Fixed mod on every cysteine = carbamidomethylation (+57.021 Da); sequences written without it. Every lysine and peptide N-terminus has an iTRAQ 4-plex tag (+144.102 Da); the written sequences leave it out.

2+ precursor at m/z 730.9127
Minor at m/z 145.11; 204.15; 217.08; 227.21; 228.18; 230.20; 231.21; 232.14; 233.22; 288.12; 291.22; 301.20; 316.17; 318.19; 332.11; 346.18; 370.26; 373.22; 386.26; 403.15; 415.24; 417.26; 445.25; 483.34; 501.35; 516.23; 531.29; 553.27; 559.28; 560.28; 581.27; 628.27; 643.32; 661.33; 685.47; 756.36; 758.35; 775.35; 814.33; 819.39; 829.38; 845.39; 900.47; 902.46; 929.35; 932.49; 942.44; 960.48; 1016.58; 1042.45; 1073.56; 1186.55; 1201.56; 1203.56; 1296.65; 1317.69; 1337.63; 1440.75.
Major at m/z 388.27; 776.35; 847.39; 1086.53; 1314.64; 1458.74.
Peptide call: SNVDTDAIIPK (confident, 99%)
Modified residues: only the fixed ones
Elemental formula: C58[13C]6H109N15[15N]2O21
Cleavages seen: 10 of 10
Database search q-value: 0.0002
Labelled peaks: 145.11 (intact tag), 204.15 (a1), 217.08 (internal DT), 232.14 (b1), 288.12 (internal TDA), 291.22 (y1), 318.19 (a2), 332.11 (internal DTD), 346.18 (b2), 370.26 (y2-H2O), 388.27 (y2), 403.15 (internal DTDA), 417.26 (a3), 445.25 (b3), 483.34 (y3-H2O), 501.35 (y3), 560.28 (b4), 643.32 (b5-H2O), 661.33 (b5), 685.47 (y5), 758.35 (b6-H2O), 776.35 (b6), 819.39 (a7), 829.38 (b7-H2O), 847.39 (b7), 932.49 (a8), 960.48 (b8), 1016.58 (y8), 1073.56 (b9)

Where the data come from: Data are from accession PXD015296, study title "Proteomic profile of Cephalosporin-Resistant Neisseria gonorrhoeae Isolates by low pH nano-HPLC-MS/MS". The sample analysed here came from Neisseria gonorrhoeae. The sample: material: cells; medium: GC agar; time: 20 h growth; extract: whole-cell lysate, tryptic peptides; itraq channels: reference strain ATCC 49226 (114) and three cephalosporin-resistant clinical isolates (115, 116, 117). Proteolytic enzyme: trypsin. The spectra were recorded on Q Exactive.